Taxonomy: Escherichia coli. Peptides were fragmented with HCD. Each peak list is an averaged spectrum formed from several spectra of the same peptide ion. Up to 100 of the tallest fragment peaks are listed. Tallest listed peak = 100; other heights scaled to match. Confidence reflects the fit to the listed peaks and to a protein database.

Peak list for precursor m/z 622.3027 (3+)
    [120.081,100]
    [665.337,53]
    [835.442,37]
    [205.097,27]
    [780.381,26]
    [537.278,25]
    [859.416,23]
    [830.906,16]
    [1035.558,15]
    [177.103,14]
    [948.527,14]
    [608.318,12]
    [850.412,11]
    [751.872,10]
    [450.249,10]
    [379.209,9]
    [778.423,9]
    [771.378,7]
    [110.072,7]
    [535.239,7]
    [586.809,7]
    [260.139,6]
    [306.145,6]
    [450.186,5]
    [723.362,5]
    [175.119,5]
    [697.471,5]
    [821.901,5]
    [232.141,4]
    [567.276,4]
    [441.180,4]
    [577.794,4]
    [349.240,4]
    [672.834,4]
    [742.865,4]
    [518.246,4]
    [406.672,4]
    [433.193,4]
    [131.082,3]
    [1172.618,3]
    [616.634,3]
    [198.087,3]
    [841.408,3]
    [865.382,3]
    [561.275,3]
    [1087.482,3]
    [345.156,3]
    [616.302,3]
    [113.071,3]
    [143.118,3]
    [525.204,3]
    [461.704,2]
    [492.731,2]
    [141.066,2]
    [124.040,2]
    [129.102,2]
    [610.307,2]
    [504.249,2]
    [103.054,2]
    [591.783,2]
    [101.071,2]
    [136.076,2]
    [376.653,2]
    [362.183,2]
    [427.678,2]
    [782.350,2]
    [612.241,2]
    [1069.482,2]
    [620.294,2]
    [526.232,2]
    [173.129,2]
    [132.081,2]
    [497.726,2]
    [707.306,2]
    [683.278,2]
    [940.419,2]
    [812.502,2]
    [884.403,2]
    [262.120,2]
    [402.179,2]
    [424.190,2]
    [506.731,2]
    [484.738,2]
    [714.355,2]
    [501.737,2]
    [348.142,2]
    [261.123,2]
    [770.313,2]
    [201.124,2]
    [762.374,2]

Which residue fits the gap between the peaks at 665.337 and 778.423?
The spacing comes out at 113.086. That corresponds to leucine or isoleucine (L/I), residue mass 113.084.

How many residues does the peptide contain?
Length: 20 residues.

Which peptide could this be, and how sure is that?
FGTGGTGDHSLGLGASAFGR (prob. 99%)

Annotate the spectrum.
110.072: immonium H
120.081: immonium F
173.129: SL-CO internal
175.119: y1
177.103: a2
201.124: SL internal
205.097: b2
232.141: y2
260.139: y5-H2O^2
306.145: b3
345.156: b4-H2O
362.183: y3-NH3
379.209: y3
402.179: b5-H2O
406.672: b9-H2O^2
450.186: b10-H2O^2
450.249: y4
506.731: b11-H2O^2
535.239: b12-H2O^2
537.278: y5
586.809: y12^2
591.783: b13-H2O^2
608.318: y6
616.302: prec-H2O^3
616.634: prec-H2O^3+i
620.294: b14-H2O^2
665.337: y7
672.834: y14^2
714.355: y15-H2O^2
723.362: y15^2
742.865: y16-H2O^2
751.872: y16^2
771.378: y17-H2O^2
778.423: y8
780.381: y17^2
821.901: y18-H2O^2
830.906: y18^2
835.442: y9
850.412: y19-H2O^2
859.416: y19^2
948.527: y10
1035.558: y11
1087.482: b12
1172.618: y12

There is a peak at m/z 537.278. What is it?
The ion y5 gives the peak at m/z 537.278; it corresponds to the last 5 residues (SAFGR), charge 1+.

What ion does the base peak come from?
The peak at m/z 120.081 is assigned to immonium F, which represents the immonium ion of phenylalanine.